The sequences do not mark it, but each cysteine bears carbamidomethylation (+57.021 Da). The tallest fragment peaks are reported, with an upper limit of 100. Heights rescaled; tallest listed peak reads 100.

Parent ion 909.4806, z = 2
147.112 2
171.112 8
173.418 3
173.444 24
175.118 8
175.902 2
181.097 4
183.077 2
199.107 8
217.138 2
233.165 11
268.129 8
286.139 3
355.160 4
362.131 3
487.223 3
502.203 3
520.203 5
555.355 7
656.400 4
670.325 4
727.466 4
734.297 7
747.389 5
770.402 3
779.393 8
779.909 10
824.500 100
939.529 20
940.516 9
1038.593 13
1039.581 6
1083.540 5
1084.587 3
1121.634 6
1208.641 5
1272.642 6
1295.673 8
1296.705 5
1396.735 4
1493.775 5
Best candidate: LFPTSSM[Oxidation]VDPATGPLLR
Chance of being right: 99%
Elemental formula: C81H132N20O25S; Calculated monoisotopic mass: 1816.9393 Da; Mass error: +4.0 ppm; Explained intensity: 63%; Cleavages seen: 8 of 16; From protein: Regulating synaptic membrane exocytosis protein 4 (Rims4, P60191); Location: 235-251; Precursor neutral mass: 1816.947 Da
Fragment matches:
  824.500 y8
  939.529 y9
  1038.593 y10
  233.165 a2
  171.112 int. PT-CO
  268.129 int. PTS-H2O
  779.393 y15(2+)
  175.118 y1
  199.107 int. PT
  555.355 y5
  1272.642 y12
  520.203 int. PTSSM[Oxidation]
  656.400 y6
  181.097 int. PT-H2O
  1396.735 y14-CH4SO
  770.402 y15-H2O(2+)
  286.139 int. PTS

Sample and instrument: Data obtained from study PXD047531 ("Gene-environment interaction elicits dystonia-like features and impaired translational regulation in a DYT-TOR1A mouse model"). Taxonomy: Mus musculus. The study tests whether a peripheral nerve crush injury triggers dystonia-like movement in mice carrying the DYT-TOR1A knock-in mutation, compared with wild-type mice. Cortex, striatum and cerebellum from injured and naive animals were profiled by proteomics as part of a multi-omic analysis. Recorded for this sample: material: cerebral cortex; treatment: naive (no nerve injury); fraction: 5. Enzyme used for proteolysis: trypsin. The spectra come from Orbitrap Fusion, and fragmentation was by HCD.